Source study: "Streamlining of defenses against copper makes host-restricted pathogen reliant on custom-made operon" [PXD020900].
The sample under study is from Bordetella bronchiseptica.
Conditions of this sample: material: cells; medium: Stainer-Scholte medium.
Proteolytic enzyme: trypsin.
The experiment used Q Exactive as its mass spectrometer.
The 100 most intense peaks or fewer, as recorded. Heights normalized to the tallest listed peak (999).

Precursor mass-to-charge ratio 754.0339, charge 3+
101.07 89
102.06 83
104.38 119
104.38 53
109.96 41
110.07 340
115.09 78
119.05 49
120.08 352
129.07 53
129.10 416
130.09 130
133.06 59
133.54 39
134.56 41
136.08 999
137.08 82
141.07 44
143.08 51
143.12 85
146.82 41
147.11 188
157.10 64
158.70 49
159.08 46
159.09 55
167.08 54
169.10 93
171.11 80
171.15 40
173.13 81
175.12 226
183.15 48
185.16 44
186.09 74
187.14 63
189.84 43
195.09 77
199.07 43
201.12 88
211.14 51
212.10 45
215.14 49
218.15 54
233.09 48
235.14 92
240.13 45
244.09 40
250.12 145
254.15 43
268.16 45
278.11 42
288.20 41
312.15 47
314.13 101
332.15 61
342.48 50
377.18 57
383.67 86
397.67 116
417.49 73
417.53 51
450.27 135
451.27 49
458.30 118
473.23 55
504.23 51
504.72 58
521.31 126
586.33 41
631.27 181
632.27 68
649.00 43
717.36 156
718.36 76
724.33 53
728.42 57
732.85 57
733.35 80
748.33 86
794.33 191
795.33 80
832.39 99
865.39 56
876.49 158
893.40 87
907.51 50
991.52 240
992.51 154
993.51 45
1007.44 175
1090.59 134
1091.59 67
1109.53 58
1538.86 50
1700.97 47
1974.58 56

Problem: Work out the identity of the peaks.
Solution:
* 136.08 = imm Y
* 129.10 = y1-H2O
* 120.08 = imm F
* 110.07 = imm H
* 991.52 = y10
* 794.33 = b8
* 147.11 = y1
* 631.27 = b7
* 1007.44 = b10
* 876.49 = y9
* 992.51 = y10+i
* 250.12 = int(NY-CO)
* 450.27 = y4
* 1090.59 = y11
* 130.09 = y1-NH3
* 521.31 = y5
* 397.67 = b8²⁺
* 314.13 = b3-H2O
* 101.07 = int(GA-CO)
* 893.40 = b9
* 137.08 = imm Y+i
* 795.33 = b8+i
* 195.09 = b2
* 186.09 = int(AN)
* 632.27 = b7+i
* 1091.59 = y11+i
* 332.15 = b3
* 129.07 = int(GA)
* 504.23 = b10²⁺
* 451.27 = y4+i
* 993.51 = y10+2i
* 278.11 = int(NY)
* 244.09 = int(DGA)

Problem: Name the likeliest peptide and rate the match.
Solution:
1. HGHGAGNYVNYVDGANIAGFVK	0.99

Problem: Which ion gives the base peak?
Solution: The signal at m/z 136.08 is annotated imm Y: the immonium ion of tyrosine.

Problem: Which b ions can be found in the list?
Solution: b2, b3, b7, b8, b9 and b10.

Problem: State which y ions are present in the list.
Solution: y1, y4, y5, y9, y10 and y11.

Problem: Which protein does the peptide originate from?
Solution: Glutamate dehydrogenase (L490_4359, A0ABR4RMG0), residues 415 to 436.